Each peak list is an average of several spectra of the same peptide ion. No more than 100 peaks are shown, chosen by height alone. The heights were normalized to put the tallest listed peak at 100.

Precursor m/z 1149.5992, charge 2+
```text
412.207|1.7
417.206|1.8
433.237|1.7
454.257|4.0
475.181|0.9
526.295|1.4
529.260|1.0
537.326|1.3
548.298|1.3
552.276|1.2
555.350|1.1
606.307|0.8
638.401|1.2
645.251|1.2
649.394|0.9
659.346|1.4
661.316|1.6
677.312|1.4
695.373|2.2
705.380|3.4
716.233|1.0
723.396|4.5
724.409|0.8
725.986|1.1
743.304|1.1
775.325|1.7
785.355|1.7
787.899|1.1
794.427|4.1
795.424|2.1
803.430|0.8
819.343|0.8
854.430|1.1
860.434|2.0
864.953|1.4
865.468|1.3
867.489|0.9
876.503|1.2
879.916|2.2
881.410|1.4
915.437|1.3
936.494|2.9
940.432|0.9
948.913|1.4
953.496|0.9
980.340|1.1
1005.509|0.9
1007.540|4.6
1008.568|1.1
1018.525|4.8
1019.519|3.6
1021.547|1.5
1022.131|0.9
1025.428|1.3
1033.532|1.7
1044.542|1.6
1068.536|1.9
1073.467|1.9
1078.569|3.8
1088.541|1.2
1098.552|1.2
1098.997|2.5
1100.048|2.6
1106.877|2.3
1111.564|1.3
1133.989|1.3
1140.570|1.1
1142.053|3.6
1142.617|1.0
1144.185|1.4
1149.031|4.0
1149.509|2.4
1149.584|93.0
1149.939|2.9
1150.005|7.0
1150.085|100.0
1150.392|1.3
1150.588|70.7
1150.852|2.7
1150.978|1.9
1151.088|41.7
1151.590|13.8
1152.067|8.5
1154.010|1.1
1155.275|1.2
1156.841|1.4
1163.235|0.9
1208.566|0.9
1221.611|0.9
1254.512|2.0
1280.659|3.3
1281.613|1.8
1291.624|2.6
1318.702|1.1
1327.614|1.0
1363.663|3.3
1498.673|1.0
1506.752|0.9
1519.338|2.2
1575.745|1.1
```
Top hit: VPVASPTAAAAAAAMPSFLTNPSR
Reliability: 90%
Modified residues: none; Molecular formula: C101H164N28O31S; Matched intensity: 72%; Bonds covered: 9 of 23; Residues whose order the peaks leave open: P2-S5, P6-A8, A14-M15, P16-R24
Fragment assignments: 1018.53 [y9] | 1291.62 [y12] | 1575.75 [y16] | 1100.05 [y23^2+] | 454.26 [b5] | 723.40 [b8] | 794.43 [b9] | 865.47 [b10] | 936.49 [b11] | 1007.54 [b12] | 1078.57 [b13] | 1280.66 [b15] | 705.38 [b8-H2O] | 1140.57 [parent-H2O^2+] | 1149.58 [parent^2+] | 412.21 [int PTAAA] | 724.41 [b8 isotope] | 795.42 [b9 isotope] | 1019.52 [y9 isotope] | 1150.09 [parent^2+ isotope] | 1150.59 [parent^2+ 2nd isotope] | 1151.09 [parent^2+ 3rd isotope]

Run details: This one is from Zea mays. Frag. method: CID.